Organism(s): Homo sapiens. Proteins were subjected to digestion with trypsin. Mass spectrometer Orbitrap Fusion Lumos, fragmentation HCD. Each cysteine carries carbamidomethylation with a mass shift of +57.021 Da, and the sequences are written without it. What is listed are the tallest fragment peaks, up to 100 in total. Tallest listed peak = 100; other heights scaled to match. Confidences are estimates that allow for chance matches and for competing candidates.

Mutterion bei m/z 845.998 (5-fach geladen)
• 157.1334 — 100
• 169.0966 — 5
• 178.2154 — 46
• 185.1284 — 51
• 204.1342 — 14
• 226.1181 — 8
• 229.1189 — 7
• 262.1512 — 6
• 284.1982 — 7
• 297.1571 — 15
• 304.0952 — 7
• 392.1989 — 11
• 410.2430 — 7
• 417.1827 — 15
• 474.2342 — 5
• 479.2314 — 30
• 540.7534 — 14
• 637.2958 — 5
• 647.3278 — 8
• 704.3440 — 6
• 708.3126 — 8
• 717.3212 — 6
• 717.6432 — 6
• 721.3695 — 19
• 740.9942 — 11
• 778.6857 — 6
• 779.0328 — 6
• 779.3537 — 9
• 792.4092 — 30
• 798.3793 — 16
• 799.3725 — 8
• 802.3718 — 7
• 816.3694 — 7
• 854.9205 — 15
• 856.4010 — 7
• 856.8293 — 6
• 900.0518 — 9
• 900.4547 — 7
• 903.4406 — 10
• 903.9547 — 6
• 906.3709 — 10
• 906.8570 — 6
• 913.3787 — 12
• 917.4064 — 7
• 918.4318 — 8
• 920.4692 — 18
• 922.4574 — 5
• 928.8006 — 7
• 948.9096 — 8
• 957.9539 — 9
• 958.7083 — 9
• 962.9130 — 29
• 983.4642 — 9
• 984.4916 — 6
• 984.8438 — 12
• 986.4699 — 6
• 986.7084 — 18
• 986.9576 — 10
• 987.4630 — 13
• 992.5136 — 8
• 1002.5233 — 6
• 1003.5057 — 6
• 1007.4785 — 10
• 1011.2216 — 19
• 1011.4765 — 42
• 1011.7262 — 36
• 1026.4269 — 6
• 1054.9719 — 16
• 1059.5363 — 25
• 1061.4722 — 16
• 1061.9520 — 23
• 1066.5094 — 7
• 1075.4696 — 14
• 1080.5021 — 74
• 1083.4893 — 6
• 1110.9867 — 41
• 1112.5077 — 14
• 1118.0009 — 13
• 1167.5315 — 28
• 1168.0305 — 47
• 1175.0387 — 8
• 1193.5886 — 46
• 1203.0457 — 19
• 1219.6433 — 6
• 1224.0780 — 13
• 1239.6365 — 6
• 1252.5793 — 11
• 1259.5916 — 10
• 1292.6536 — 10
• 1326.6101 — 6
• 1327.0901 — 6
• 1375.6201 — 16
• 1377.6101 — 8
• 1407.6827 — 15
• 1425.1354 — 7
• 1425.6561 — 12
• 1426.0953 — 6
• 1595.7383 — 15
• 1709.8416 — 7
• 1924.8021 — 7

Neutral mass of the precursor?
4224.954 Da, where the mass equals 5 times (m/z − 1.00728).

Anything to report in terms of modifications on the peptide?
Yes. To report: a diglycine remnant of ubiquitin on K32.

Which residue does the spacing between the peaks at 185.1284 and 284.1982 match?
The residue matching the gap of 99.0698 is valine (V), residue mass 99.0684.

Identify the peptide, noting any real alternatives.
AIVDCGFEHPSEVQHECIPQAILGMDVLCQAK(gg)SGMGK
Confidence: confident

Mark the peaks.
157.1334 a2, 185.1284 b2, 204.1342 y2, 226.1181 PQ internal, 229.1189 EV internal, 284.1982 b3, 297.1571 PQA internal, 392.1989 y4, 410.2430 IPQA internal, 417.1827 LGMD internal, 479.2314 y5, 540.7534 y9++, 704.3440 y12++, 721.3695 y6, 778.6857 b20+++, 792.4092 y7, 798.3793 y14++, 802.3718 b21+++, 854.9205 y15++, 903.4406 y8-NH3, 920.4692 y8, 1054.9719 b18++, 1059.5363 y19++, 1066.5094 y28+++, 1080.5021 y9, 1167.5315 b20++, 1168.0305 b20++ 13C, 1193.5886 y10, 1203.0457 b21++, 1259.5916 b22++, 1292.6536 y11, 1407.6827 y12, 1595.7383 y14

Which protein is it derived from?
ATP-dependent RNA helicase DDX39A (DDX39A, O00148), residues 58 to 94 (shared; other genes: 1).

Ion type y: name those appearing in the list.
y2, y4, y5, y6, y7, y8, y9, y10, y11, y12, y14, y15, y19 and y28.

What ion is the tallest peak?
m/z 157.1334, ion a2, the first 2 residues (AI), charge 1+, minus CO.